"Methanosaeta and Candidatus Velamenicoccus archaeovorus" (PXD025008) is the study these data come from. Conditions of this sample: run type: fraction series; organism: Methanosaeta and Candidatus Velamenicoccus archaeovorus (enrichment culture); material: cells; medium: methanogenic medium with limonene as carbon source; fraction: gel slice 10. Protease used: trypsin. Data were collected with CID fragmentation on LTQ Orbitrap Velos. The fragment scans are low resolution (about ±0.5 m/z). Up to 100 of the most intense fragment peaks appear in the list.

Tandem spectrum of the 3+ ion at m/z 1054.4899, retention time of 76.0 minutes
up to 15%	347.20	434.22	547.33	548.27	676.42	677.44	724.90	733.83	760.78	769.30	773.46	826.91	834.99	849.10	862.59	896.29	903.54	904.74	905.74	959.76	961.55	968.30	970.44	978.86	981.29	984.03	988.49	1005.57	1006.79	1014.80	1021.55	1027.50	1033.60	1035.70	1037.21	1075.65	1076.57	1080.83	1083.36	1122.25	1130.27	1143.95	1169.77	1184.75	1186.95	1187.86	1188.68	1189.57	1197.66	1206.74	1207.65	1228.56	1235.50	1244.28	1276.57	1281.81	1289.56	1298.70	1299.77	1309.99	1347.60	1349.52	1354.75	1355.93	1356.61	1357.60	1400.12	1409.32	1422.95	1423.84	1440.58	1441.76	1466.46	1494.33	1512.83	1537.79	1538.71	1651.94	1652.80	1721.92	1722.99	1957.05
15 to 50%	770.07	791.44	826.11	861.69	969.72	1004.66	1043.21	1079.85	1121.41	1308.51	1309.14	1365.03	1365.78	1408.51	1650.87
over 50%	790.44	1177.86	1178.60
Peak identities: y(3) = 347.20, y(4) = 434.22, y(5) = 547.33, y(6) = 676.42, y(7) = 790.44, y(8) = 903.54, y(9) = 1004.66, y(10) = 1075.65, y(11) = 1206.74, b(11) = 1197.66, b(12) = 1298.70, b(15) = 1537.79, b(15)^2 = 769.30, b(16) = 1650.87, b(16)^2 = 826.11, b(17) = 1721.92, b(17)^2 = 861.69, b(21)^2 = 1079.85, b(22)^2 = 1130.27, b(23)^2 = 1186.95, b(25)^2 = 1308.51, b(26)^2 = 1365.03, b(27)^2 = 1408.51, b(29)^2 = 1494.33, y(7)-NH3 = 773.46, y(13)-NH3 = 1423.84, b(18)-H2O^2 = 896.29, b(19)-H2O^2 = 969.72, b(23)-H2O^2 = 1177.86, b(26)-H2O^2 = 1355.93, y(5) M+1 = 548.27, y(7) M+1 = 791.44, y(9) M+1 = 1005.57, y(11) M+1 = 1207.65, b(15) M+1 = 1538.71, b(16) M+1 = 1651.94, b(17) M+1 = 1722.99
Proposed peptides:
  M[Oxidation]GPGIM[Oxidation]NTFTDTPAAIASFMATLNEISDGR	firm, 98%
PTMs: oxidation on M1 and oxidation on M6 | Calculated monoisotopic mass: 3160.4515 Da | Precursor error: -1.2 ppm | Backbone bonds with an ion: 15 of 29 | Measured neutral mass: 3160.448 Da | Residues whose order the peaks leave open: M1-D11, P13-A15, S18-F19, D28-G29